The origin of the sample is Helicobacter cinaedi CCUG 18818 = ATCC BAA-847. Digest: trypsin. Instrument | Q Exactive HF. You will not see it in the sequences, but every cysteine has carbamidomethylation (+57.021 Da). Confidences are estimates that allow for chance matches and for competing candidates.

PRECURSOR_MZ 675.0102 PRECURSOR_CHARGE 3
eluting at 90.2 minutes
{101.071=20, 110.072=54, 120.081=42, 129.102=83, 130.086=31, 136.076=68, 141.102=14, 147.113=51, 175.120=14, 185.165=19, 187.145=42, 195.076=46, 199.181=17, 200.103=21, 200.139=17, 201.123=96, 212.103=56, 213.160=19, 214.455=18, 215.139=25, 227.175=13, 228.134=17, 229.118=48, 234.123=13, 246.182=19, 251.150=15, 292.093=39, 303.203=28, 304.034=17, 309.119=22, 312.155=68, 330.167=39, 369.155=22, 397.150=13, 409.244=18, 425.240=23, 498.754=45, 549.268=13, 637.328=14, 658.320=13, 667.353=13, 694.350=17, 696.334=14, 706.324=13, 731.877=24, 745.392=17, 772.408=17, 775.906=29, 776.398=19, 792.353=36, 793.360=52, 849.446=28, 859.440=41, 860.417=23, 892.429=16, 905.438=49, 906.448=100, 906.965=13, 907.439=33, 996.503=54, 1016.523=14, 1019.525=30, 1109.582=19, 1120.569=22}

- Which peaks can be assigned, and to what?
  {"101.071": "imm(Q)", "110.072": "imm(H)", "120.081": "imm(F)", "129.102": "y(1)-18", "130.086": "y(1)-17", "136.076": "imm(Y)", "147.113": "y(1)", "195.076": "b(2)-17", "212.103": "b(2)", "246.182": "y(2)", "309.119": "b(3)-17", "409.244": "y(3)", "498.754": "y(8)^2", "667.353": "y(11)-18^2", "731.877": "y(12)-17^2", "745.392": "y(6)", "775.906": "y(13)^2", "849.446": "y(14)^2", "859.440": "y(7)", "996.503": "y(8)", "1109.582": "y(9)"}

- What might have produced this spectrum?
  NPNFAQEIIHNAHQYVK (prob. 99%)